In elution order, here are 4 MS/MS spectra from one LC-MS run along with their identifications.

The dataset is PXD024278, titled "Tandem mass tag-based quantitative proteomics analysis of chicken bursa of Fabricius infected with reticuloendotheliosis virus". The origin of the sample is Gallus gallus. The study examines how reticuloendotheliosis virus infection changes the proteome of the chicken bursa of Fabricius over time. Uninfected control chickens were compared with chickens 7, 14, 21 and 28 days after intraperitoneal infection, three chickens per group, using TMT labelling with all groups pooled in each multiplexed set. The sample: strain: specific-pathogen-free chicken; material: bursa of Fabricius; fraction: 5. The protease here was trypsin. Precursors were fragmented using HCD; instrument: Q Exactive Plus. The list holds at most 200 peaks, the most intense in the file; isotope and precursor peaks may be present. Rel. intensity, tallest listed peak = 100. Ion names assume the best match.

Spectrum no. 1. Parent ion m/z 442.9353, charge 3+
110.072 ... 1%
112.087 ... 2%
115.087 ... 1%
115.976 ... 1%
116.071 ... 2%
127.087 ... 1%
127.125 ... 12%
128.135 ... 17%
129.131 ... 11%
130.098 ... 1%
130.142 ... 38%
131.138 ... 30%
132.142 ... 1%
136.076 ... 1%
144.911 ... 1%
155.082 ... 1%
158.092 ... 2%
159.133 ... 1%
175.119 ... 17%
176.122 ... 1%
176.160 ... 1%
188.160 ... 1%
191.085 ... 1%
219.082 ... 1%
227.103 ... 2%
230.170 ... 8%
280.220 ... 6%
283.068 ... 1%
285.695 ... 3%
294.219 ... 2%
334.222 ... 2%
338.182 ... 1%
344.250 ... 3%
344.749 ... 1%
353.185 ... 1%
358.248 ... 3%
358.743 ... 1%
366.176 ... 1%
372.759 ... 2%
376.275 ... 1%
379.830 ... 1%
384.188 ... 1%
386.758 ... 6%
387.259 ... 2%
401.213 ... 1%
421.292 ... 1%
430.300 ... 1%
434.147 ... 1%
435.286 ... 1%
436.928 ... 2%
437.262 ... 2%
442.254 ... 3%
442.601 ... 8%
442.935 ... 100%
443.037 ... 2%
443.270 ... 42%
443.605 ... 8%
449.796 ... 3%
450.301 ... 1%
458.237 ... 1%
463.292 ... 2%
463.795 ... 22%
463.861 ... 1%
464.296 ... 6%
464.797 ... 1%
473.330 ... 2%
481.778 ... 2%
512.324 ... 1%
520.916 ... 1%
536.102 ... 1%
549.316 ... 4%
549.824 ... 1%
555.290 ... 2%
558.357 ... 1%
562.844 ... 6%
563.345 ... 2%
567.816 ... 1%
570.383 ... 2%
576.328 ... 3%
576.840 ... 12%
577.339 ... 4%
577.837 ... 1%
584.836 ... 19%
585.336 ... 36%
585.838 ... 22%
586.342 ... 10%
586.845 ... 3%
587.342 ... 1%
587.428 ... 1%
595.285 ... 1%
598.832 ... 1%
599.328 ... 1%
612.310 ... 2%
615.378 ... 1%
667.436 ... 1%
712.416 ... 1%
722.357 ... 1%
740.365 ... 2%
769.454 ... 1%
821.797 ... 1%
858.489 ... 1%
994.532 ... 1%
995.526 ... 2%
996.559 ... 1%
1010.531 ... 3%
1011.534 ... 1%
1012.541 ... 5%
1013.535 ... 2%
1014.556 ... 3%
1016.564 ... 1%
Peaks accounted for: {"442.935": "prec³⁺", "443.270": "prec³⁺ M+1", "130.142": "reporter ion", "131.138": "reporter ion", "463.795": "b5²⁺", "128.135": "reporter ion", "175.119": "y1", "127.125": "reporter ion", "576.840": "b7²⁺", "129.131": "reporter ion", "230.170": "tag ion", "443.605": "prec³⁺ M+2", "464.296": "b5²⁺ M+1", "386.758": "b3²⁺", "577.339": "b7²⁺ M+1", "358.248": "b2²⁺", "612.310": "y6", "555.290": "y5", "158.092": "y1-NH3", "740.365": "y7", "112.087": "immonium R-NH3", "294.219": "b1²⁺", "437.262": "prec-NH3³⁺", "436.928": "prec-H2O³⁺", "387.259": "b3²⁺ M+1", "464.797": "b5²⁺ M+2", "722.357": "y7-H2O", "384.188": "y3-NH3", "458.237": "y4", "587.428": "b1", "435.286": "b4²⁺", "176.122": "y1 M+1", "577.837": "b7²⁺ M+2", "512.324": "b6²⁺", "401.213": "y3", "595.285": "y6-NH3", "132.142": "reporter ion M+1"}
ID: [TMT6plex]-K[TMT6plex]QGPGPER, 0.99
Share of listed intensity explained: 65%
Cleavages seen: 7 of 7

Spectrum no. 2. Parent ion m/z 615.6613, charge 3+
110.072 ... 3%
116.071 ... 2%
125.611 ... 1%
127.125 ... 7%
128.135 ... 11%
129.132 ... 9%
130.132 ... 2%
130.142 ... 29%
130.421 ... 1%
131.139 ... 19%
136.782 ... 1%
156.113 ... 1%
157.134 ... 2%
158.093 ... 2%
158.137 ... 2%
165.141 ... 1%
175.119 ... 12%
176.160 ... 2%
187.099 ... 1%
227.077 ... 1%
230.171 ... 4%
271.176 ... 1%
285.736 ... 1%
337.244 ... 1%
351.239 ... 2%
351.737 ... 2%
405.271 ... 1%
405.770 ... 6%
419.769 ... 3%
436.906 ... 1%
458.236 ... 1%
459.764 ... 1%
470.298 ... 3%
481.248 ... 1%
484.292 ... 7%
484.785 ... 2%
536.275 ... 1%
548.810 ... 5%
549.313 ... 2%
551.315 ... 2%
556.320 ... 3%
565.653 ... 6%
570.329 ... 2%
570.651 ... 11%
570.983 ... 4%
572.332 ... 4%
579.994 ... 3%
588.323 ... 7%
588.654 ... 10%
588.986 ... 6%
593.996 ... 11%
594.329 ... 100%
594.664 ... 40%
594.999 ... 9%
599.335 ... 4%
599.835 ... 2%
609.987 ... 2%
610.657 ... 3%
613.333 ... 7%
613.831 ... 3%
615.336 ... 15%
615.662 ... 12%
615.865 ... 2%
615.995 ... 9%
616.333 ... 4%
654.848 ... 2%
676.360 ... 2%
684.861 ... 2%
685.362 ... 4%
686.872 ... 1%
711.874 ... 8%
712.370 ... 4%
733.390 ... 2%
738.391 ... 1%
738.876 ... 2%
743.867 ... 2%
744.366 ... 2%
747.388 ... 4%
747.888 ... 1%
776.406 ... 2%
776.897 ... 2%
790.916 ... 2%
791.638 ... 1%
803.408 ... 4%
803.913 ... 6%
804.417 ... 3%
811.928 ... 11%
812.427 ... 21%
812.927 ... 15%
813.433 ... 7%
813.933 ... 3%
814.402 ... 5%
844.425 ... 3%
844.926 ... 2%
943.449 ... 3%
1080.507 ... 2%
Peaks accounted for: {"594.329": "prec-CH4SO³⁺", "594.664": "prec-CH4SO³⁺ M+1", "130.142": "reporter ion", "131.139": "reporter ion", "615.662": "prec³⁺", "175.119": "y1", "128.135": "reporter ion", "594.999": "prec-CH4SO³⁺ M+2", "615.995": "prec³⁺ M+1", "129.132": "reporter ion", "127.125": "reporter ion", "613.333": "b6²⁺", "484.292": "b4²⁺", "548.810": "b5²⁺", "814.402": "y7-CH4SO", "230.171": "tag ion", "616.333": "prec³⁺ M+2", "685.362": "y6-CH4SO", "419.769": "b3²⁺", "943.449": "y8-CH4SO", "110.072": "immonium H", "556.320": "y5-CH4SO", "613.831": "b6²⁺ M+1", "609.987": "prec-NH3³⁺", "158.093": "y1-NH3", "351.239": "b2²⁺", "744.366": "b8²⁺ M+1", "130.132": "reporter ion", "351.737": "b2²⁺ M+1", "743.867": "b8²⁺", "1080.507": "y9-CH4SO", "549.313": "b5²⁺ M+1", "271.176": "y2-NH3"}
ID: [TMT6plex]-K[TMT6plex]NHEEEM[Oxidation]NALR, 0.90
Share of listed intensity explained: 58%
Cleavages seen: 7 of 10

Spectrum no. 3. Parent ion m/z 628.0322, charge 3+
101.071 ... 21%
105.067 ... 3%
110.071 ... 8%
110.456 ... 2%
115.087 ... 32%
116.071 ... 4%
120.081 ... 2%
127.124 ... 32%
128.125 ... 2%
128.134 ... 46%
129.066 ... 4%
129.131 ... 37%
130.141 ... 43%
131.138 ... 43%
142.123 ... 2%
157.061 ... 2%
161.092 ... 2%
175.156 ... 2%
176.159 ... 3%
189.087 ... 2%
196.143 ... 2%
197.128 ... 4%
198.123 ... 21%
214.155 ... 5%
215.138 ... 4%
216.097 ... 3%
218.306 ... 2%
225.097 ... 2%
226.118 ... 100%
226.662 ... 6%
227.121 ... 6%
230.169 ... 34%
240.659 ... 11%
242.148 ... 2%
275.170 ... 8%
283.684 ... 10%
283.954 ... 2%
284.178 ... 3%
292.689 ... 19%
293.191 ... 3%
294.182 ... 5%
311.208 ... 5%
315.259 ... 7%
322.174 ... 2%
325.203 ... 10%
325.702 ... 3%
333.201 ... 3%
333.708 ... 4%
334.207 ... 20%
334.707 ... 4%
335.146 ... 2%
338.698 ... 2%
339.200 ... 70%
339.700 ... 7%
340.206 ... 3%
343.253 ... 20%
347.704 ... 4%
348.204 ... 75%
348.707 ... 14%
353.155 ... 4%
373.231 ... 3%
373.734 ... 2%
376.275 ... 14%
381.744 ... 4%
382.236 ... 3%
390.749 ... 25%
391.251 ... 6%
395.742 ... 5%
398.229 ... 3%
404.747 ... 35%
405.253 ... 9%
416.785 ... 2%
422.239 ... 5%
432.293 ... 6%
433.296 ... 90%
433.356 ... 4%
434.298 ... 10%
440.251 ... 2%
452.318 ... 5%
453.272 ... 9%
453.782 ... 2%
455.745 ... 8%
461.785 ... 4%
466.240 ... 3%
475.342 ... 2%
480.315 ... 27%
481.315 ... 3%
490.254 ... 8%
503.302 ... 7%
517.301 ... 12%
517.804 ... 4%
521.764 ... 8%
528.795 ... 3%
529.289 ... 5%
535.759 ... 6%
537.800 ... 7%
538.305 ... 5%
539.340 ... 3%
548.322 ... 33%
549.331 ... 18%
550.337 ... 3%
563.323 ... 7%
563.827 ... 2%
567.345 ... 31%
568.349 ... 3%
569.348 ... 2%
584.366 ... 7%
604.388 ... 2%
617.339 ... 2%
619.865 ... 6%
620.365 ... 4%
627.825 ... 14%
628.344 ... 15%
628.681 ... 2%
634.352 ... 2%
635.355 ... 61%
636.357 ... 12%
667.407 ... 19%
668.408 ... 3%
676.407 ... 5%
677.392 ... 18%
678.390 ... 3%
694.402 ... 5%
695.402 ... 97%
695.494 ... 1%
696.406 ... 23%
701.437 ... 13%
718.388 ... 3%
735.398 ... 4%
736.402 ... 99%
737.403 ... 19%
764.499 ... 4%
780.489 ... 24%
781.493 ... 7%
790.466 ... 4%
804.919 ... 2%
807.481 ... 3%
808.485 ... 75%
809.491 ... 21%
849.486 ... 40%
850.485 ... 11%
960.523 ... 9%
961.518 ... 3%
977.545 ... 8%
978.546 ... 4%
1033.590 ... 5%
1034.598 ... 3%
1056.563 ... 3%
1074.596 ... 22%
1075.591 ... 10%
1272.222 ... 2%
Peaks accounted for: {"226.118": "internal PQ", "736.402": "y5", "695.402": "b4", "433.296": "y2", "348.204": "b4²⁺", "808.485": "b5", "339.200": "b4-H2O²⁺", "635.355": "y4", "128.134": "reporter ion", "130.141": "reporter ion", "131.138": "reporter ion", "849.486": "y6", "129.131": "reporter ion", "404.747": "b5²⁺", "230.169": "tag ion", "548.322": "y3", "127.124": "reporter ion", "567.345": "b3", "480.315": "b2", "780.489": "a5", "696.406": "b4 M+1", "1074.596": "y8", "809.491": "b5 M+1", "101.071": "immonium Q", "198.123": "internal PQ-CO", "343.253": "b1", "737.403": "y5 M+1", "667.407": "a4", "549.331": "y3 M+1", "677.392": "b4-H2O", "376.275": "y1", "348.707": "b4²⁺ M+1", "517.301": "b7²⁺", "636.357": "y4 M+1", "850.485": "y6 M+1", "240.659": "b2²⁺", "434.298": "y2 M+1", "1075.591": "y8 M+1", "453.272": "b6²⁺", "960.523": "y7-NH3", "977.545": "y7", "110.071": "immonium H", "275.170": "b3-H2O²⁺", "339.700": "b4-H2O²⁺ M+1", "315.259": "a1", "781.493": "a5 M+1", "537.800": "y8²⁺", "227.121": "internal PQ M+1", "1033.590": "b7", "529.289": "y8-NH3²⁺", "214.155": "internal QI-CO", "395.742": "b5-H2O²⁺", "452.318": "a2", "538.305": "y8²⁺ M+1", "197.128": "internal IT-H2O", "978.546": "y7 M+1", "517.804": "b7²⁺ M+1", "215.138": "internal IT", "353.155": "internal HSQ", "678.390": "b4-H2O M+1", "216.097": "internal SQ", "284.178": "b3²⁺", "481.315": "b2 M+1", "961.518": "y7-NH3 M+1", "718.388": "y5-H2O", "568.349": "b3 M+1", "1034.598": "b7 M+1", "466.240": "internal HSQI", "550.337": "y3 M+2", "528.795": "y8-H2O²⁺", "668.408": "a4 M+1", "128.125": "reporter ion", "189.087": "internal TS", "440.251": "internal PQIT", "242.148": "internal QI", "617.339": "y4-H2O", "225.097": "internal HS", "569.348": "b3 M+2", "161.092": "internal TS-CO", "335.146": "internal HSQ-H2O"}
ID: [TMT6plex]-IHSQIPQITSDGK[TMT6plex], 0.99
Share of listed intensity explained: 80%
Cleavages seen: 12 of 12

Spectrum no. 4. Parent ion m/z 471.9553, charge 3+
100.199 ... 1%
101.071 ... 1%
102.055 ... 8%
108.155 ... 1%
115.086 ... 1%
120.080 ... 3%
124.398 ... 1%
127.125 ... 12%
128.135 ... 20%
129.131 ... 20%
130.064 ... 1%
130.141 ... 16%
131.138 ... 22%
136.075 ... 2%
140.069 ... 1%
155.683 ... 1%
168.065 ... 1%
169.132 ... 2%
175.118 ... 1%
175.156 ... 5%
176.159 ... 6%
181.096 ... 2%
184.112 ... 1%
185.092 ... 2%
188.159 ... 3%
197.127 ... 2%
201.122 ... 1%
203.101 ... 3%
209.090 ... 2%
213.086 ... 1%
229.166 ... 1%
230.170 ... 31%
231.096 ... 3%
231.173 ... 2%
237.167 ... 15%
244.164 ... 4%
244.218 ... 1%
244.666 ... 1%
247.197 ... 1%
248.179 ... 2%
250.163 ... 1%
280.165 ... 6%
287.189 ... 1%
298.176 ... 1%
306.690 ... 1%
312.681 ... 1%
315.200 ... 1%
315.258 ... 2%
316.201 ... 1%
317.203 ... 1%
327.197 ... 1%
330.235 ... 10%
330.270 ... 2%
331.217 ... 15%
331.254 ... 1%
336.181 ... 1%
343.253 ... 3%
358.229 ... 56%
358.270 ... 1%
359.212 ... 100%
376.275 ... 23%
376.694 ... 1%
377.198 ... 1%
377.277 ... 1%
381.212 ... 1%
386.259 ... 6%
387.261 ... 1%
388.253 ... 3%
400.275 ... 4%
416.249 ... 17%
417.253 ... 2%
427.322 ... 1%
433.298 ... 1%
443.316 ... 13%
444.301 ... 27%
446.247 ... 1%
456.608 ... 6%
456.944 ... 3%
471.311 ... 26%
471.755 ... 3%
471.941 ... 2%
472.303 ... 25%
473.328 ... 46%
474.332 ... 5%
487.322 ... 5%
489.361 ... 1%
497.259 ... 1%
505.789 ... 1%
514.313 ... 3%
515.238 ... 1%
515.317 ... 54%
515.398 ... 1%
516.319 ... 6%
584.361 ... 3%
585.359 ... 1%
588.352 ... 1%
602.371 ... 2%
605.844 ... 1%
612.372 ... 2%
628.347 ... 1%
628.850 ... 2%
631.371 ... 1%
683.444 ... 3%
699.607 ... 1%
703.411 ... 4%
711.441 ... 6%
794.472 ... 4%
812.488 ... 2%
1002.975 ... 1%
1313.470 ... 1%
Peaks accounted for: {"515.317": "b2", "230.170": "tag ion", "376.275": "y1", "131.138": "reporter ion", "128.135": "reporter ion", "129.131": "reporter ion", "416.249": "b1", "130.141": "reporter ion", "237.167": "y2²⁺", "127.125": "reporter ion", "102.055": "immonium E", "280.165": "internal PVT-H2O", "711.441": "b4", "516.319": "b2 M+1", "487.322": "a2", "794.472": "b5-H2O", "703.411": "y4", "584.361": "y3-H2O", "388.253": "a1", "683.444": "a4", "812.488": "b5", "417.253": "b1 M+1", "602.371": "y3", "231.173": "tag ion M+1", "612.372": "b3", "298.176": "internal PVT", "377.277": "y1 M+1", "585.359": "y3-H2O M+1"}
ID: [TMT6plex]-WVPVTEPK[TMT6plex], 0.99
Share of listed intensity explained: 40%
Cleavages seen: 7 of 7